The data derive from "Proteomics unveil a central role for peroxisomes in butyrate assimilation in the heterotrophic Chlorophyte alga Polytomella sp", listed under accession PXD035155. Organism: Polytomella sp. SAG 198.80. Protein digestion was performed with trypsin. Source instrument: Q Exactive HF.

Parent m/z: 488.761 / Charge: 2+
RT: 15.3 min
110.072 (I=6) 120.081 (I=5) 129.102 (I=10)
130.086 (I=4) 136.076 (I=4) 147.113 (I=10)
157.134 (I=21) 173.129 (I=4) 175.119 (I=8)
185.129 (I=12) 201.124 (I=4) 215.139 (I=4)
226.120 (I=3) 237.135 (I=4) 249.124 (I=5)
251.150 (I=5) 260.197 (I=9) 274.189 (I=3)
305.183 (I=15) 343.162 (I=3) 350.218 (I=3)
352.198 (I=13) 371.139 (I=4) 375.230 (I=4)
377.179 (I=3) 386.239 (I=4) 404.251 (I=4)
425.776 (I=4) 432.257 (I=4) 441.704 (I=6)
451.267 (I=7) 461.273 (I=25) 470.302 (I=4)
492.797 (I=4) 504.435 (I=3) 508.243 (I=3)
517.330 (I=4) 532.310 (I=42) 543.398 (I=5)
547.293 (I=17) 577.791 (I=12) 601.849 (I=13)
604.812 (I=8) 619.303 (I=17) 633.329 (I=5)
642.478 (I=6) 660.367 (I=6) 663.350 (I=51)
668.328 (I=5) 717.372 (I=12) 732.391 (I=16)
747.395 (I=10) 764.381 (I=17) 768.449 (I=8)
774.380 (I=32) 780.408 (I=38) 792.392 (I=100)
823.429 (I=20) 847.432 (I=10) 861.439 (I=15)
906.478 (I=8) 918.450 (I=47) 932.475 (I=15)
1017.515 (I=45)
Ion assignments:
147.11 → y1
305.18 → y3
404.25 → y4
461.27 → y5
532.31 → y6
663.35 → y7
792.39 → y8
185.13 → b2
129.10 → y1-18
130.09 → y1-17
201.12 → y2-17
386.24 → y4-18
774.38 → y8-18
157.13 → a2
Sequence: ALEMAGVSAK
Probability: 99%
Not ruled out: none found
Mods: none
Chemical formula: C41H73N11O14S
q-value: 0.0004
Neutral mass: 975.507 Da